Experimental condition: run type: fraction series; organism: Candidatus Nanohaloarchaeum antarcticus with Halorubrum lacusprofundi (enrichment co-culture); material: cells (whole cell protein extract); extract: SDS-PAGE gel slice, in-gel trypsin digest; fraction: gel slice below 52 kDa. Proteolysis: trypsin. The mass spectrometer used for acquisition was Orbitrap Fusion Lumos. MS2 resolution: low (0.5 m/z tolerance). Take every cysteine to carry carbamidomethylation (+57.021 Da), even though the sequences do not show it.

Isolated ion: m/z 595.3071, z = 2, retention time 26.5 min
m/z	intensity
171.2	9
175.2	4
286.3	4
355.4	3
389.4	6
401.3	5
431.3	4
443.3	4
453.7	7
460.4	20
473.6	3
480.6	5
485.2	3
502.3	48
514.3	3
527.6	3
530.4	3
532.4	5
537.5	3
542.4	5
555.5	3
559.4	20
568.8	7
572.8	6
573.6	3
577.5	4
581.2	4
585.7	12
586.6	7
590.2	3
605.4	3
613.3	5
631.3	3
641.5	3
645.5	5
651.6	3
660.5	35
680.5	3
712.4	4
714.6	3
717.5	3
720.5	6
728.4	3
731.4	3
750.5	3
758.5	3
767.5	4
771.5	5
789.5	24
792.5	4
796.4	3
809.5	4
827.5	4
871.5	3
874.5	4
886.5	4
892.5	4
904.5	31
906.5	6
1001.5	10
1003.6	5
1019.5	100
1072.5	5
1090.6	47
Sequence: VADDETVATLR [confident]
Molecular formula: C49H84N14O20 | Theoretical neutral mass: 1188.5986 Da | Bonds covered: 9 of 10 | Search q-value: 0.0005 | Measured neutral mass: 1188.600 Da
Ion assignments: 175.2 is y1; 389.4 is y3; 460.4 is y4; 559.4 is y5; 660.5 is y6; 789.5 is y7; 904.5 is y8; 1019.5 is y9; 1090.6 is y10; 171.2 is b2; 286.3 is b3; 401.3 is b4; 530.4 is b5; 631.3 is b6; 443.3 is y4-NH3; 542.4 is y5-NH3; 771.5 is y7-H2O; 886.5 is y8-H2O; 1001.5 is y9-H2O; 1072.5 is y10-H2O; 613.3 is b6-H2O; 712.4 is b7-H2O; 874.5 is a9